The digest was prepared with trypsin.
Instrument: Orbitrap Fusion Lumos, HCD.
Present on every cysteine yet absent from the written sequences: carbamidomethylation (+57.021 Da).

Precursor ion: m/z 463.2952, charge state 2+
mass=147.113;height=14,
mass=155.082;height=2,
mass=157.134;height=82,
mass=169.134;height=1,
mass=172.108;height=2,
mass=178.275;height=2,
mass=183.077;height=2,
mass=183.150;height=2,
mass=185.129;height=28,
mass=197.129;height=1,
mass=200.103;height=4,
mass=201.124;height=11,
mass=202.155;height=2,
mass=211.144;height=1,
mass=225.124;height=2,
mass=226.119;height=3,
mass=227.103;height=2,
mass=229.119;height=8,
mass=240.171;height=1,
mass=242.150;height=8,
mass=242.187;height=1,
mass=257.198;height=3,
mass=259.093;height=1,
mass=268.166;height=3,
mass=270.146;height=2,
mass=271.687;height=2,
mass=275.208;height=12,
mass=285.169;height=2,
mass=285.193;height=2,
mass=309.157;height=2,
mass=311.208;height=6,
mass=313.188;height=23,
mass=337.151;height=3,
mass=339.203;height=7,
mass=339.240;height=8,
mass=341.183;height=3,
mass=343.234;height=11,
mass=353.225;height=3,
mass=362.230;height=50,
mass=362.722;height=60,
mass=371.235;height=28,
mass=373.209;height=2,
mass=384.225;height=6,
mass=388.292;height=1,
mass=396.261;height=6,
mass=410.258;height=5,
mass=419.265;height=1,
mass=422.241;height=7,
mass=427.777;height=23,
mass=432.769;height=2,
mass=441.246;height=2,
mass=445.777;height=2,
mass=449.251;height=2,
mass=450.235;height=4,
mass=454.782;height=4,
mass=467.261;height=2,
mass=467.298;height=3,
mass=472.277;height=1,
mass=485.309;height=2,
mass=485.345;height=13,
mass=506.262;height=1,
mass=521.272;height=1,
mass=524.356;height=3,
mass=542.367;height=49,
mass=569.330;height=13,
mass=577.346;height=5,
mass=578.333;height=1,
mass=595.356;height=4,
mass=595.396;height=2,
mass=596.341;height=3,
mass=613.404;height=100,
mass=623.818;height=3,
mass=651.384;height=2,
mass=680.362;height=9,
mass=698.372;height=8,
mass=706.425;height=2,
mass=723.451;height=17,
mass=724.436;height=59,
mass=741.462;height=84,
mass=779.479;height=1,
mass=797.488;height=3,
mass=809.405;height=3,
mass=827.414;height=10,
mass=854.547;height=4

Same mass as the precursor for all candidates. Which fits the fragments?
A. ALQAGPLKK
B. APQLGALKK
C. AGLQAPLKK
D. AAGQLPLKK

A
Per candidate, the matched b and y ions number 17 for A, 8 for B, 10 for C and 10 for D.

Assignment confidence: very strong, 99%
Peak identities: 147.113 = y1, 275.208 = y2, 388.292 = y3, 485.345 = y4, 542.367 = y5, 271.687 = y5^2, 613.404 = y6, 741.462 = y7, 371.235 = y7^2, 854.547 = y8, 427.777 = y8^2, 185.129 = b2, 313.188 = b3, 384.225 = b4, 441.246 = b5, 651.384 = b7, 779.479 = b8, 257.198 = y2-H2O, 724.436 = y7-NH3, 362.722 = y7-NH3^2, 419.265 = y8-NH3^2, 521.272 = b6-NH3, 157.134 = a2, 285.193 = a3, 454.782 = precursor-NH3^2, 155.082 = int. GP, 172.108 = int. QA-CO, 183.150 = int. PL-CO, 200.103 = int. QA, 211.144 = int. PL, 226.119 = int. AGP, 242.150 = int. LQ, 242.187 = int. LK, 268.166 = int. GPL, 339.203 = int. AGPL, 339.240 = int. PLK, 396.261 = int. GPLK
Likely also present: VEEPEPVK, charge 2, m/z 463.75; its peaks: 229.119 = b2, 343.234 = y3, 472.277 = y4, 569.330 = y5, 698.372 = y6, 827.414 = y7